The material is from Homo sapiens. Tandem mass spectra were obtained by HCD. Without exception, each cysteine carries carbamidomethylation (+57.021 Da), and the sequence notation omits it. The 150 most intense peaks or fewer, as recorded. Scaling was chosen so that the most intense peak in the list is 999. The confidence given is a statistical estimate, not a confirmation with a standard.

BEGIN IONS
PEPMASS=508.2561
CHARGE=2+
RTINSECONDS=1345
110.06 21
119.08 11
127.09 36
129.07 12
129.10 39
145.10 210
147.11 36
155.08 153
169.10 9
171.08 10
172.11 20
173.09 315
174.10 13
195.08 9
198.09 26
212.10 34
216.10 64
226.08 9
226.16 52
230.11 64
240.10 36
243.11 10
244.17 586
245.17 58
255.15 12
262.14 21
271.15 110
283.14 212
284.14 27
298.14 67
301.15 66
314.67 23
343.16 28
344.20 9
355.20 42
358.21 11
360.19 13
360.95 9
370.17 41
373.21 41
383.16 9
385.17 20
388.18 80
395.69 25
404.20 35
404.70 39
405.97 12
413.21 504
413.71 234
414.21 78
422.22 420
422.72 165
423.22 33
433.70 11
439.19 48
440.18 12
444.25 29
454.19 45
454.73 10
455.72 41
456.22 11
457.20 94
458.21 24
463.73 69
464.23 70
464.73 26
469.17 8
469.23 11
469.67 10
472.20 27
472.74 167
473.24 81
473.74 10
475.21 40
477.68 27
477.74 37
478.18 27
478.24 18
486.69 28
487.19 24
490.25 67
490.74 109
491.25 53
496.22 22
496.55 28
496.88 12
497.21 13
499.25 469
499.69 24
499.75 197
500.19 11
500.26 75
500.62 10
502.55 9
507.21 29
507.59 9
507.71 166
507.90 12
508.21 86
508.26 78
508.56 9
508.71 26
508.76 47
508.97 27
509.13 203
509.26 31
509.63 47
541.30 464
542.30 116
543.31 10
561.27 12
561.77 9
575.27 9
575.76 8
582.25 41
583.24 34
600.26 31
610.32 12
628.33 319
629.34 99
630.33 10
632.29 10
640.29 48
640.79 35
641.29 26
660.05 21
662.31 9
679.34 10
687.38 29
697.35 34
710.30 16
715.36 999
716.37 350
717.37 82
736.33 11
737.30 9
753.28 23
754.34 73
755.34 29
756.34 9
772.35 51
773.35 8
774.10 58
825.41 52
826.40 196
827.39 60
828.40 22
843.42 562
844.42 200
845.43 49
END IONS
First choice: ATQSSPAEPK (confident, 99%)
Calculated mass: 1014.4982 Da; Precursor error: -0.5 ppm; Matched intensity: 78%; Species: Homo sapiens; Neutral mass: 1014.498 Da; Order taken from the database: none
Fragment annotation: 129.10: y1-18, 145.10: a2, 147.11: y1, 155.08: b2-18, 169.10: internal PA, 173.09: b2, 174.10: b2 iso1, 198.09: internal QS-18, 212.10: internal TQ-18, 216.10: internal QS, 226.16: y2-18, 230.11: internal TQ, 244.17: y2, 245.17: y2 iso1, 271.15: y5^2, 283.14: b3-18, 284.14: b3-18 iso1, 298.14: internal PAE, 301.15: b3, 314.67: y6^2, 343.16: internal SSPA, 355.20: y3-18, 360.19: a4, 370.17: b4-18, 373.21: y3, 385.17: internal SPAE, 388.18: b4, 413.21: y8-18^2, 413.71: y8-18^2 iso1, 414.21: y8-18^2 iso2, 422.22: y8^2, 422.72: y8^2 iso1, 423.22: y8^2 iso2, 444.25: y4, 457.20: b5-18, 458.21: b5-18 iso1, 463.73: y9-18^2, 464.23: y9-17^2, 464.73: y9-17^2 iso1, 472.74: y9^2, 473.24: y9^2 iso1, 475.21: b5, 499.25: prec-18^2, 499.75: prec-18^2 iso1, 500.26: prec-18^2 iso2, 541.30: y5, 542.30: y5 iso1, 543.31: y5 iso2, 610.32: y6-18, 628.33: y6, 629.34: y6 iso1, 630.33: y6 iso2, 697.35: y7-18, 715.36: y7, 716.37: y7 iso1, 717.37: y7 iso2, 754.34: b8-18, 772.35: b8, 773.35: b8 iso1, 825.41: y8-18, 826.40: y8-17, 843.42: y8, 844.42: y8 iso1, 845.43: y8 iso2